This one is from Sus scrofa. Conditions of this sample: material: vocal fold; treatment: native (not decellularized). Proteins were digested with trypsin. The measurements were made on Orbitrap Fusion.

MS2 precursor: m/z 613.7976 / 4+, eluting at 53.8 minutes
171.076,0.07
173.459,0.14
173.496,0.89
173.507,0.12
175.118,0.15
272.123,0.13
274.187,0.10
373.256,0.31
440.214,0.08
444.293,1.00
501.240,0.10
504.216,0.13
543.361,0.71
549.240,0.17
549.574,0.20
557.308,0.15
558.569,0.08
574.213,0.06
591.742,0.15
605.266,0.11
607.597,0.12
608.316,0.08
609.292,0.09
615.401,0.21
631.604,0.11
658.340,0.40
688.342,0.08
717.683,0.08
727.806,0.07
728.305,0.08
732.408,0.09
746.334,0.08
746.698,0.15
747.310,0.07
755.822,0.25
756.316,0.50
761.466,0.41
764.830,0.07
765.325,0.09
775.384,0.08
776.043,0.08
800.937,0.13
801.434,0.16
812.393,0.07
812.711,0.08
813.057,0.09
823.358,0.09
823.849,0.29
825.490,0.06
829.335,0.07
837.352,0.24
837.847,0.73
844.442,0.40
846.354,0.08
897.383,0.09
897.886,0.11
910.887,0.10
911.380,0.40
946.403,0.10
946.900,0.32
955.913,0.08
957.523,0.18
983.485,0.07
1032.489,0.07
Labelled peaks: 175.118 y1 | 274.187 y2 | 373.256 y3 | 444.293 y4 | 543.361 y5 | 574.213 b6-H2O | 609.292 precursor-H2O(4+) | 688.342 y18(3+) | 727.806 b13-NH3(2+) | 728.305 b13-NH3(2+) iso1 | 732.408 y13(2+) | 755.822 b14-H2O(2+) | 756.316 b14-NH3(2+) | 761.466 y7 | 764.830 b14(2+) | 765.325 b14(2+) iso1 | 800.937 y14(2+) | 801.434 y14(2+) iso1 | 837.352 b15-H2O(2+) | 837.847 b15-NH3(2+) | 846.354 b15(2+) | 910.887 b16-H2O(2+) | 911.380 b16-NH3(2+) | 946.403 b17-H2O(2+) | 946.900 b17-NH3(2+)
Candidate: QSSSSDC[+58.0055]VHRPTQGYFAVAVVR (confidence 0.99)
Theoretical neutral mass: 2451.1601 Da
Share of listed intensity explained: 52%
Residues the ladder does not order: Q1-S4, S5-V8, R10-G14, F16-A17